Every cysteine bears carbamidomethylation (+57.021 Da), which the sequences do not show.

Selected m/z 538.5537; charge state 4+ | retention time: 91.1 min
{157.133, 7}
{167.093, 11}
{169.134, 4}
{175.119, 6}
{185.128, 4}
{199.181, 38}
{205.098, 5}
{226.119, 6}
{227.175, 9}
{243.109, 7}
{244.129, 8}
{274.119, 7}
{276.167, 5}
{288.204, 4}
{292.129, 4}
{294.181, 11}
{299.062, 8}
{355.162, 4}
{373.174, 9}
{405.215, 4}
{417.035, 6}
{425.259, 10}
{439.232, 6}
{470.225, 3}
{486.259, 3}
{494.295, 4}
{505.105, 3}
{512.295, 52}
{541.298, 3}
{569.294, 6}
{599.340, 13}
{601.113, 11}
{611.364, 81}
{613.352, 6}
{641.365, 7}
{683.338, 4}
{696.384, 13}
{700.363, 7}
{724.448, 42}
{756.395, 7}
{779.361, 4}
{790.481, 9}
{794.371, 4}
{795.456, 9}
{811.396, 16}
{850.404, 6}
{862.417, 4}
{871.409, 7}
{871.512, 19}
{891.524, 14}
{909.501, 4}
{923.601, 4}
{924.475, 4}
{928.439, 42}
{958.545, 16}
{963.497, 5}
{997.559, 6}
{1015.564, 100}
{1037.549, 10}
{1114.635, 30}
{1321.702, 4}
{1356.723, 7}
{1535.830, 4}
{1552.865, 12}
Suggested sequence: LIDKEPVNQVGSFIVSHLR 99%
Modified residues: none
Chemical formula: C97H159N27O28
Monoisotopic mass: 2150.1848 Da
Share of listed intensity explained: 69%
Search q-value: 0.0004
Order not shown by the fragments: D3-E5
Annotation: 1015.564 y9 | 611.364 y5 | 512.295 y4 | 724.448 y6 | 199.181 a2 | 1114.635 y10 | 871.512 y7 | 958.545 y8 | 696.384 b6 | 599.340 b5 | 1552.865 y14 | 1037.549 b9 | 425.259 y3 | 227.175 b2 | 373.174 DKE internal | 795.456 b7 | 244.129 DK internal | 274.119 GSF-18 internal | 243.109 NQ internal | 1356.723 y12 | 175.119 y1 | 997.559 y9-18 | 439.232 PVNQ internal | 1535.830 y14-17 | 355.162 DKE-18 internal | 292.129 GSF internal | 288.204 y2 | 909.501 b8 | 405.215 GSFI internal | 470.225 DKEP internal | 486.259 IDKE internal

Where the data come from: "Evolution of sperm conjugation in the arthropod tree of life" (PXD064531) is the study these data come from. The sample: organism: Cuerna striata; material: spermatostyles (pooled from several males); extract: SDS-PAGE gel slice, in-gel tryptic digest; fraction: gel slice 2. The sample was digested using trypsin. Which instrument? Orbitrap Fusion Lumos.